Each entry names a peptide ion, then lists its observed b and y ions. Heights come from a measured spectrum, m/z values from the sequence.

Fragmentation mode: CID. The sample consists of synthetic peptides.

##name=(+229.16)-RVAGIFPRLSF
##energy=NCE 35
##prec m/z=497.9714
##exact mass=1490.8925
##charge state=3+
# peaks
166.086   11.1 "y1+"
193.639   11.1 "b1++"
253.118   11.1 "y2+"
307.203   16.7 "b4++"
310.182   11.1 "y5++"
363.745   16.7 "b5++"
383.716   11.1 "y6++"
437.279   94.4 "b6++"
468.769   11.1 "y8++"
485.340   5.6 "b2+"
556.377   55.6 "b3+"
613.398   5.6 "b4+"
619.356   100.0 "y5+"
620.398   33.3 "b9++"
663.914   5.6 "b10++"
726.482   11.1 "b5+"
766.425   38.9 "y6+"
873.551   11.1 "b6+"
936.530   5.6 "y8+"
$$$$

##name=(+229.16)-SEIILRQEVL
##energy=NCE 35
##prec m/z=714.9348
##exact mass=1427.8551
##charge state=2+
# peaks
231.170   1.0 "y2+"
317.202   2.0 "b1+"
446.245   8.0 "b2+"
471.303   12.0 "b6++"
492.316   1.0 "y8++"
535.332   4.0 "b7++"
559.329   7.0 "b3+"
599.853   51.0 "b8++"
644.373   5.0 "y5+"
649.388   100.0 "b9++"
672.413   16.0 "b4+"
757.457   4.0 "y6+"
785.497   8.0 "b5+"
870.541   6.0 "y7+"
941.598   3.0 "b6+"
983.625   8.0 "y8+"
1069.657   3.0 "b7+"
1112.667   3.0 "y9+"
1198.699   3.0 "b8+"
$$$$

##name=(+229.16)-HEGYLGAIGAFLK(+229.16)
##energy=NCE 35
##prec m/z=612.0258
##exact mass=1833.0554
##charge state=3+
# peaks
376.276   53.0 "y1+"
415.224   1.0 "b5++"
439.289   2.0 "y6++"
443.735   6.0 "b6++"
479.253   26.0 "b7++"
489.360   42.0 "y2+"
535.795   24.0 "b8++"
564.306   32.0 "b9++"
599.825   41.0 "b10++"
636.428   30.0 "y3+"
673.359   89.0 "b11++"
707.465   10.0 "y4+"
716.357   5.0 "b4+"
729.901   100.0 "b12++"
764.487   27.0 "y5+"
829.441   1.0 "b5+"
877.571   2.0 "y6+"
957.499   4.0 "b7+"
1070.583   1.0 "b8+"
$$$$